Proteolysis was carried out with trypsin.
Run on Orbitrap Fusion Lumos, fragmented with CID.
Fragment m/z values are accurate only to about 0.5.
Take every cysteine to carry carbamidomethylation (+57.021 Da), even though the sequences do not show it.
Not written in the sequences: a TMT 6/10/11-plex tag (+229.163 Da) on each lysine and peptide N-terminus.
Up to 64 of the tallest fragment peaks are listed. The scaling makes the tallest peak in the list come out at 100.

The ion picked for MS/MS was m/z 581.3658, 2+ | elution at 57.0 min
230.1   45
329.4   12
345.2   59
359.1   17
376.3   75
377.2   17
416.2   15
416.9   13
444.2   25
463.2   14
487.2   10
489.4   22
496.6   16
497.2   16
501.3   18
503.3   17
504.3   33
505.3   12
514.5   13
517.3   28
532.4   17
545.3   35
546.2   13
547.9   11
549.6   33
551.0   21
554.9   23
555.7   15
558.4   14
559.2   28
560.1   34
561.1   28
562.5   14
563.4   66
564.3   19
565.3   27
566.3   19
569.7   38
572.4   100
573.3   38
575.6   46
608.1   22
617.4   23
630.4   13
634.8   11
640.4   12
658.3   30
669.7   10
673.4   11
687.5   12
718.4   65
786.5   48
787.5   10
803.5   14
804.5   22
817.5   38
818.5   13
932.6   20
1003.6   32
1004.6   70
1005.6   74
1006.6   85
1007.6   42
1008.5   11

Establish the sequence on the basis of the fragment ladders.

Taking the precursor at m/z 581.3658 with its charge of 2+, we get a neutral mass of 1160.717 Da.

The y ions, taken from the C-terminus, build up from water plus a proton (19.018):
y1 376.3: +357.3 = K(+229.16)
y2 489.4: +113.1 = L/I
y ion 617.4: +128.0 = tentatively Q, or A + G, order unknown
y ion 718.4: +101.0 = T
y ion 817.5: +99.1 = V
MH+ exceeds the last y ion by 344.2, corresponding to D with the terminal +229.16

Series: b; read from: N-terminus; start: a proton (1.007):
b1 345.2: +344.2 = D with the terminal +229.16
b2 444.2: +99.0 = V
b3 545.3: +101.1 = T
b ion 673.4: +128.1 = tentatively Q, or A + G, order unknown
b ion 786.5: +113.1 = L/I
Subtract the last b ion from the whole peptide (MH+, less water): 357.2 = K(+229.16)

These singly charged ions give only part of the sequence: DVT{128.1}LK. L stands for leucine or isoleucine, which have the same mass.

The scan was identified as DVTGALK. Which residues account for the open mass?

- GA: calculated 128.059, observed 128.1
The peptide's calculated mass is 1160.717 Da.

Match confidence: 98%
Identified fragments: 345.2 [b(1)+] | 376.3 [y(1)+] | 377.2 [y(1)+ isotope] | 416.2 [a(2)+] | 444.2 [b(2)+] | 489.4 [y(2)+] | 517.3 [a(3)+] | 545.3 [b(3)+] | 546.2 [b(3)+ isotope] | 572.4 [parent-H2O++] | 617.4 [y(4)+] | 673.4 [b(5)+] | 718.4 [y(5)+] | 786.5 [b(6)+] | 787.5 [b(6)+ isotope] | 817.5 [y(6)+] | 818.5 [y(6)+ isotope]